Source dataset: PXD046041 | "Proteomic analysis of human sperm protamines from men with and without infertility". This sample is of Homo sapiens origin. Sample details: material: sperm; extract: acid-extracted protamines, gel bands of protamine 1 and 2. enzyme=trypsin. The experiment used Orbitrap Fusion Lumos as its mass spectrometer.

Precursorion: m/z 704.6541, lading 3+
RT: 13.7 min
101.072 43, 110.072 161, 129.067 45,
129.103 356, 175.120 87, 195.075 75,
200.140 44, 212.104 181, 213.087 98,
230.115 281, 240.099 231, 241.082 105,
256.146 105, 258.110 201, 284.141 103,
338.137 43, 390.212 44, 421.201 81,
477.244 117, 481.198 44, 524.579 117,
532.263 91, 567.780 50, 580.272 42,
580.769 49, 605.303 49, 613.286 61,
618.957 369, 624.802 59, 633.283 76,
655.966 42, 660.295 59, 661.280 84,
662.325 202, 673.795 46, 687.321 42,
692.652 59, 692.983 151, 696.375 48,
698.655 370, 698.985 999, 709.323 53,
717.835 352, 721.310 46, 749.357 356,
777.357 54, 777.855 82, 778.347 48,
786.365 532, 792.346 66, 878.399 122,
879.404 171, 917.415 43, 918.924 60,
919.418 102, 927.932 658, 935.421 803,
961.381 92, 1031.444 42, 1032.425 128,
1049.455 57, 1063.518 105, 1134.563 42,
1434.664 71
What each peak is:
ion	m/z
a1	101.072
Imm-H	110.072
y1	175.120
AK internal	200.140
a2	230.115
b2-H2O	240.099
b2-NH3	241.082
PW-CO internal	256.146
b2	258.110
PW internal	284.141
b3-NH3	338.137
y3	390.212
PWH internal	421.201
y4	477.244
b8-NH3++	481.198
y10++	532.263
y11++	567.780
b10-H2O++	580.272
b10-H2O++ isotope	580.769
y5	605.303
y17+++	618.957
y12++	624.802
b5-H2O	660.295
b5-NH3	661.280
y6	662.325
b12-NH3++	673.795
parent-H2O+++	698.655
parent-NH3+++	698.985
y14-NH3++	709.323
y14++	717.835
PWHGEN internal	721.310
y7	749.357
y15-H2O++	777.357
y15-NH3++	777.855
y15++	786.365
y8	878.399
y16++	879.404
y9-H2O	917.415
y17-H2O++	918.924
y17-NH3++	919.418
y17++	927.932
y9	935.421
b8-NH3	961.381
b9-H2O	1031.444
b9-NH3	1032.425
b9	1049.455
y10	1063.518
y11	1134.563
y14	1434.664
Potential peptides:
  QEPWHGENAKGESGQSTNR (99%)
Theoretical neutral mass: 2110.9417 Da
Bond coverage: 15 of 18
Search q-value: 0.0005
From protein: Semenogelin-1 (SEMG1, P04279)
Species: Homo sapiens
Precursor neutral mass: 2110.940 Da